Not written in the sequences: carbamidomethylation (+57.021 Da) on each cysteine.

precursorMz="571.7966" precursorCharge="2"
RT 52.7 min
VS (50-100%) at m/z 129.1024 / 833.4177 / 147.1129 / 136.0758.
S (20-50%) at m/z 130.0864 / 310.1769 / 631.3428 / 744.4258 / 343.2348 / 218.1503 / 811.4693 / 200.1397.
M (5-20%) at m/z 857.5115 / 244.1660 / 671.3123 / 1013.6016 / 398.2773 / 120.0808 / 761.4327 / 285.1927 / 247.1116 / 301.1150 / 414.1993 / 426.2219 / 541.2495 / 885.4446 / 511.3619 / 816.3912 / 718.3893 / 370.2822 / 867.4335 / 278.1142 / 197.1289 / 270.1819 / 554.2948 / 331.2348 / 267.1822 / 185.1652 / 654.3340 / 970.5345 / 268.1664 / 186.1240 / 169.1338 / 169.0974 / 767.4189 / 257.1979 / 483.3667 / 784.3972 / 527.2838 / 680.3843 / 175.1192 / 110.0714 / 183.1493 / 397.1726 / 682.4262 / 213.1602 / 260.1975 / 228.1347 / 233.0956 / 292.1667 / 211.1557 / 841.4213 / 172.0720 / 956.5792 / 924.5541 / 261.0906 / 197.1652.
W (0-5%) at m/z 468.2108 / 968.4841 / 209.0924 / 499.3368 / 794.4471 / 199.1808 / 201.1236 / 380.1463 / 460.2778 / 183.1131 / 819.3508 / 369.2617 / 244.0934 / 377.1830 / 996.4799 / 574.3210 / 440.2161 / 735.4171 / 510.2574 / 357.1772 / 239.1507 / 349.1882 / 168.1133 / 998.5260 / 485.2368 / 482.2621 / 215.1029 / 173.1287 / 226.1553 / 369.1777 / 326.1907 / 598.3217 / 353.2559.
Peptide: RVISDFDYK (95%)
Mods: none
Chemical formula: C52H79N13O16
Monoisotopic mass: 1141.5768 Da
Precursor mass error: +1.6 ppm
Share of listed intensity explained: 40%
Bond coverage: 4 of 8
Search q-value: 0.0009
Protein's organism: Fusobacterium nucleatum
Measured neutral mass: 1141.579 Da
Interpreted peaks:
120.0808  imm F
129.1024  y(1)-H2O+
130.0864  y(1)-NH3+
136.0758  imm Y
147.1129  y(1)+
239.1507  b(2)-NH3+
292.1667  y(2)-H2O+
310.1769  y(2)+
369.2617  b(3)+
485.2368  y(8)-NH3++
554.2948  b(5)-NH3+
718.3893  b(6)+
816.3912  b(7)-NH3+
833.4177  b(7)+
968.4841  a(8)+
996.4799  b(8)+
Apparently also in the isolation window: KGVLIGNELAK (2+, m/z 571.35): b(2)+ 186.1240, y(2)+ 218.1503, b(3)+ 285.1927, y(3)+ 331.2348, b(4)+ 398.2773, y(4)+ 460.2778, b(5)+ 511.3619, y(5)+ 574.3210, y(6)+ 631.3428, b(7)+ 682.4262, y(7)+ 744.4258, b(8)+ 811.4693, y(8)+ 857.5115, b(9)+ 924.5541, y(9)+ 956.5792, y(10)+ 1013.6016

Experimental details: Sample organism: Fusobacterium nucleatum subsp. nucleatum ATCC 23726. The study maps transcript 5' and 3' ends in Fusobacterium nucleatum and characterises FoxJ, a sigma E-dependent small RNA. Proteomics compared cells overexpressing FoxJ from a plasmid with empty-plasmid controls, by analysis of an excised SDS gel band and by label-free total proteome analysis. Conditions of this sample: strain: ATCC 23726; material: cells; genome: NZ_CP028109.1. The enzyme used for digestion was trypsin. MS2 spectra: HCD, acquired on Orbitrap Fusion.